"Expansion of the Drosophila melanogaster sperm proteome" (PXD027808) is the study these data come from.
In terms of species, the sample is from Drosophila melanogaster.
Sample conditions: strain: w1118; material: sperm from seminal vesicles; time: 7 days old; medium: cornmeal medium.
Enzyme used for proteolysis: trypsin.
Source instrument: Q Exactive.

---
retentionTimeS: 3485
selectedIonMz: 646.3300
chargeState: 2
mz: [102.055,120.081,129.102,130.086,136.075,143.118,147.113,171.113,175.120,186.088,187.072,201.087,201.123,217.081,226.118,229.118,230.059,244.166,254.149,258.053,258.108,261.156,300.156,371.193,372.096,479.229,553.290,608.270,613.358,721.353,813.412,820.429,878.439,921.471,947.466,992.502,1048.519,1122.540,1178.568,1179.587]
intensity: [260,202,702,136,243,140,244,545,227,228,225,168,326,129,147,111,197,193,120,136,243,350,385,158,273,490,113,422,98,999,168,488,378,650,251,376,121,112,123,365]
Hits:
1. LGEATVLESMNK (0.99)
PTMs: none
Calculated mass: 1290.6490 Da
Precursor error: -2.7 ppm
Cleavages seen: 10 of 11
Protein match: H(+)-transporting two-sector ATPase (Vha68-3, Q9VK47)
Position in protein: 713-724
Neutral mass: 1290.645 Da
Identified fragments: 102.055 Imm-E, 129.102 y1-H2O, 130.086 y1-NH3, 143.118 a2, 147.113 y1, 171.113 b2, 187.072 GE internal, 201.087 EA internal, 201.123 TV internal, 217.081 ES internal, 258.108 GEA internal, 261.156 y2, 300.156 b3, 371.193 b4, 479.229 y4, 608.270 y5, 721.353 y6, 820.429 y7, 921.471 y8, 992.502 y9, 1178.568 y11